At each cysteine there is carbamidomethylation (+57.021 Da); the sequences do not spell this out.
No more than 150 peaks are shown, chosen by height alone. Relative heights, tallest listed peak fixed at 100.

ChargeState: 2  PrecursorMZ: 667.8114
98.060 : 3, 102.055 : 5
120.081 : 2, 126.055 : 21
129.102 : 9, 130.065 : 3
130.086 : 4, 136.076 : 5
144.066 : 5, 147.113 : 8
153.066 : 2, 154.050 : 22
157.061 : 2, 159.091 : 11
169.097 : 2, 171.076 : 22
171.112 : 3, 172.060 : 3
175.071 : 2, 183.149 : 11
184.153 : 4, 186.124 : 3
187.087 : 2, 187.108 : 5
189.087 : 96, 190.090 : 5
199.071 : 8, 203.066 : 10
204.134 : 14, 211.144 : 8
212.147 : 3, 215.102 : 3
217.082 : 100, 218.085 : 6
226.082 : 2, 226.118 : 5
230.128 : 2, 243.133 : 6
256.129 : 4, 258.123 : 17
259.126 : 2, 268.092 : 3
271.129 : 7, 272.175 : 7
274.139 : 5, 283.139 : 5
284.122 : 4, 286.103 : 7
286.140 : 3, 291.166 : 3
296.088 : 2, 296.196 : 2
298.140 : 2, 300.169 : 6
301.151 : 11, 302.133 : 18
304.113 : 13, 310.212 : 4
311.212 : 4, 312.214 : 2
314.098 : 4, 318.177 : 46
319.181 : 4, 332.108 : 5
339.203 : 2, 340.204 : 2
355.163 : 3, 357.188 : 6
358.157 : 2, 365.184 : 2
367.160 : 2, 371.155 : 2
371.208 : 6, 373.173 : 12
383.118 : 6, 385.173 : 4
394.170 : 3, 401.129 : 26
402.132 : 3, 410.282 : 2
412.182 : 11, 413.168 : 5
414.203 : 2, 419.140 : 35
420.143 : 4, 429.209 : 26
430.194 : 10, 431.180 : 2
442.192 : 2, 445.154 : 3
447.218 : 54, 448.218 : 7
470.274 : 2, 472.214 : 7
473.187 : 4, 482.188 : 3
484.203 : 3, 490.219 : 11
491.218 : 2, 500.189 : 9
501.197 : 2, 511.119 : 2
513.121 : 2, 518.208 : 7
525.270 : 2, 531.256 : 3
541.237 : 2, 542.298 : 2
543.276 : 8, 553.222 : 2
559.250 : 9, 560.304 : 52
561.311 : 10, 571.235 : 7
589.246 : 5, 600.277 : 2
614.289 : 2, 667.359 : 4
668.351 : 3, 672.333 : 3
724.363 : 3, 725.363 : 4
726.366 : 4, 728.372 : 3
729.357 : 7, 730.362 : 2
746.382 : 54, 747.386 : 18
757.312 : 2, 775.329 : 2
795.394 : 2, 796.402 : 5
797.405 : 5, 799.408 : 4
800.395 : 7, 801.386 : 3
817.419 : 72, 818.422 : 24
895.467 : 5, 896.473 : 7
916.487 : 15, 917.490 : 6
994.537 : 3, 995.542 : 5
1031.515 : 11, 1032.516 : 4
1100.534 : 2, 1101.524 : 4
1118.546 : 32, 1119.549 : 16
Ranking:
1. SESDVAWIENGK (0.99)
PTMs: none | Chemical formula: C57H87N15O22 | Calculated mass: 1333.6150 Da | Precursor mass error: -5.1 ppm | Matched intensity: 74% | Cleavages seen: 10 of 11 | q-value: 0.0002 | Source protein: Prolyl oligopeptidase family protein (PBR_2222, D8DWZ4) | Position in protein: 74-85 | Organism: Segatella baroniae | Stretches of unproven order: S1-E2
Annotated peaks:
102.055: immonium E
129.102: y1-H2O
130.086: y1-NH3
147.113: y1
159.091: immonium W
171.112: int. VA
175.071: int. SD-CO
186.124: y2-H2O
187.108: y2-NH3
189.087: a2
190.090: a2 M+1
199.071: b2-H2O
203.066: int. SD
204.134: y2
215.102: int. DV
217.082: b2
218.085: b2 M+1
230.128: int. AW-CO
243.133: int. IE
258.123: int. AW
259.126: int. AW M+1
272.175: int. WI-CO
284.122: int. SDV-H2O
286.103: b3-H2O
286.140: int. DVA
300.169: int. WI
301.151: y3-NH3
302.133: int. SDV
304.113: b3
314.098: int. ESD-H2O
318.177: y3
319.181: y3 M+1
332.108: int. ESD
365.184: y6-NH3++
371.208: int. AWI
373.173: int. SDVA
401.129: b4-H2O
402.132: b4-H2O M+1
419.140: b4
420.143: b4 M+1
429.209: y4-H2O
430.194: y4-NH3
447.218: y4
448.218: y4 M+1
470.274: int. VAWI
518.208: b5
542.298: y5-H2O
543.276: y5-NH3
560.304: y5
561.311: y5 M+1
571.235: b6-H2O
589.246: b6
728.372: y6-H2O
729.357: y6-NH3
730.362: y6-NH3 M+1
746.382: y6
747.386: y6 M+1
757.312: b7-H2O
775.329: b7
799.408: y7-H2O
800.395: y7-NH3
817.419: y7
818.422: y7 M+1
916.487: y8
917.490: y8 M+1
1031.515: y9
1032.516: y9 M+1
1100.534: y10-H2O
1101.524: y10-NH3
1118.546: y10
1119.549: y10 M+1
Probably co-isolated: GAPIVVAGGYGVGSK (2+), giving b3 226.118, y3 291.166, b4 339.203, y8 724.363, y9 795.394

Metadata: This sample is of Segatella baroniae B14 origin. Proteins were cut into peptides with trypsin. Mass spectrometer: Q Exactive HF. Fragmentation method: HCD.